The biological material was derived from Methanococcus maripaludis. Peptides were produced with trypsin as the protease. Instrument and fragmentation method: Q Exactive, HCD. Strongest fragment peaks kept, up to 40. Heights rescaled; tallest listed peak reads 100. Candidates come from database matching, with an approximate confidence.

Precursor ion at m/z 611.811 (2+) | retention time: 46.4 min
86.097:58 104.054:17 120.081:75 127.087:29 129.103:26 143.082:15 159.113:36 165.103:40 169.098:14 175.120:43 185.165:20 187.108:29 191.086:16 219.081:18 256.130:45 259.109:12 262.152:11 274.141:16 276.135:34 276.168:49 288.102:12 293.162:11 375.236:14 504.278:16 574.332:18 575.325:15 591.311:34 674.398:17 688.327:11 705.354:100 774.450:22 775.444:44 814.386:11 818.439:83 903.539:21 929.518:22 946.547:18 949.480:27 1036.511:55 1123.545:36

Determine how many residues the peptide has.
The peptide has 11 residues.

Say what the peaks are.
m/z 175.120: y_1
m/z 262.152: y_2
m/z 375.236: y_3
m/z 504.278: y_4
m/z 591.311: y_5
m/z 705.354: y_6
m/z 818.439: y_7
m/z 949.480: y_8
m/z 1036.511: y_9
m/z 1123.545: y_10
m/z 187.108: b_2
m/z 274.141: b_3
m/z 688.327: y_6-17
m/z 169.098: b_2-18
m/z 256.130: b_3-18
m/z 159.113: a_2
m/z 191.086: int SM-28
m/z 219.081: int SM
m/z 86.097: imm. L/I
m/z 104.054: imm. M

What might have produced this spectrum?
VSSMLNSELSR
Reliability: near certain, 99%

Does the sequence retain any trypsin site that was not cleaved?
Zero missed sites.

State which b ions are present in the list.
b2 and b3.